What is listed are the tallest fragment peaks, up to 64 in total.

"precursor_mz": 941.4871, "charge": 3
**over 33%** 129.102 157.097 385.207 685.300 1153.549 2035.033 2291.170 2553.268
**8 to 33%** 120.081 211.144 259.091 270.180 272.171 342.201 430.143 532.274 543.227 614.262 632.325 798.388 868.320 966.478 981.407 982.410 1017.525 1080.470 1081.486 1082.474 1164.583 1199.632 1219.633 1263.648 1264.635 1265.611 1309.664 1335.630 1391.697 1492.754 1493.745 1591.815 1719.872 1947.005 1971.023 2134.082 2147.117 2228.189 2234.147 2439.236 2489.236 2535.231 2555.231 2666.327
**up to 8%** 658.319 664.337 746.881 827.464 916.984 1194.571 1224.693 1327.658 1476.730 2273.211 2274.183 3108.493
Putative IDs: {"(+43.01)-LLDFGSLSNLQVTQPTVGM(+15.99)NFKTPR": 0.90}
Monoisotopic mass: 2821.4433 Da
Mass error: -1.3 ppm
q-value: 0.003
Observed mass: 2821.439 Da
Marked peaks: y2 (272.171), y8 (966.478), y11 (1263.648), y11^2 (632.325), y12 (1391.697), y13 (1492.754), y13^2 (746.881), y14 (1591.815), y15 (1719.872), y16^2 (916.984), y17 (1947.005), y18^2 (1017.525), y19 (2147.117), y20 (2234.147), y21 (2291.170), y22^2 (1219.633), y23 (2553.268), b1 (157.097), b2 (270.180), b3 (385.207), b4 (532.274), b6-H2O (658.319), a1 (129.102), imm(F) (120.081), y13+i (1493.745)

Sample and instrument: Species in the dataset: Homo sapiens and Mus musculus. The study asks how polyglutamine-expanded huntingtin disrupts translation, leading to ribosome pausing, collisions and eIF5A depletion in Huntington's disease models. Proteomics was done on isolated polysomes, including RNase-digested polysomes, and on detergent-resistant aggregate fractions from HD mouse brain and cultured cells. The digestion used trypsin. Multiply charged fragments may be listed at their singly charged m/z, since the data were charge-deconvoluted.